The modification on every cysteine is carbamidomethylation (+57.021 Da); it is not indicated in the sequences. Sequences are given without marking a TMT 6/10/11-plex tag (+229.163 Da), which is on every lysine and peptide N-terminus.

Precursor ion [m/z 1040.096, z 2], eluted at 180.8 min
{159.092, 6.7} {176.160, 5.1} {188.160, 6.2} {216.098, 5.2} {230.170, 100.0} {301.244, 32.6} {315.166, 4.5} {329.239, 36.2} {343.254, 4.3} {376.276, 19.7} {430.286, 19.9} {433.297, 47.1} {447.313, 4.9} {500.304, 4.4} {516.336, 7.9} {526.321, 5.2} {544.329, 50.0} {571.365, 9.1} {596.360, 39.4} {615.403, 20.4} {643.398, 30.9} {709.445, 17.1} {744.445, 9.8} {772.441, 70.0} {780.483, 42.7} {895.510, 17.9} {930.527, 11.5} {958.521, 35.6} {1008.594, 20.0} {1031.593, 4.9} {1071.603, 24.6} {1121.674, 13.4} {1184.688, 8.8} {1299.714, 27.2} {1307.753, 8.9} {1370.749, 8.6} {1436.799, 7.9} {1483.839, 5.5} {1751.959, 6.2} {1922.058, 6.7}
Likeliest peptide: VTNVEWLLDALYGK
Match confidence: 99%
Theoretical neutral mass: 2078.1818 Da; Share of listed intensity explained: 94%; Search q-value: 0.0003; Taxon: Homo sapiens; Order not fixed by the main ion series: none
Annotation:
{159.092, 6.7}(W immonium) {176.160, 5.1}(?) {188.160, 6.2}(?) {216.098, 5.2}(int TN) {230.170, 100.0}(intact tag) {301.244, 32.6}(a1) {315.166, 4.5}(int TNV) {329.239, 36.2}(b1) {343.254, 4.3}(?) {376.276, 19.7}(y1) {430.286, 19.9}(b2) {433.297, 47.1}(y2) {447.313, 4.9}(?) {500.304, 4.4}(?) {516.336, 7.9}(a3) {526.321, 5.2}(b3-H2O) {544.329, 50.0}(b3) {571.365, 9.1}(?) {596.360, 39.4}(y3) {615.403, 20.4}(a4) {643.398, 30.9}(b4) {709.445, 17.1}(y4) {744.445, 9.8}(a5) {772.441, 70.0}(b5) {780.483, 42.7}(y5) {895.510, 17.9}(y6) {930.527, 11.5}(a6) {958.521, 35.6}(b6) {1008.594, 20.0}(y7) {1031.593, 4.9}(parent-NH3^2+) {1071.603, 24.6}(b7) {1121.674, 13.4}(y8) {1184.688, 8.8}(b8) {1299.714, 27.2}(b9) {1307.753, 8.9}(y9) {1370.749, 8.6}(b10) {1436.799, 7.9}(y10) {1483.839, 5.5}(b11) {1751.959, 6.2}(?) {1922.058, 6.7}(?)

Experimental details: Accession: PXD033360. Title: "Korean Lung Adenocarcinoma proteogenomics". The sample derives from Homo sapiens. The sample: material: lung tissue; clinical group: never-smoker lung adenocarcinoma without EGFR or ALK alteration; extract: tryptic peptides, high-pH reversed-phase fraction, global proteome; fraction: 23. Enzyme: trypsin. MS2 spectra: HCD, acquired on Q Exactive.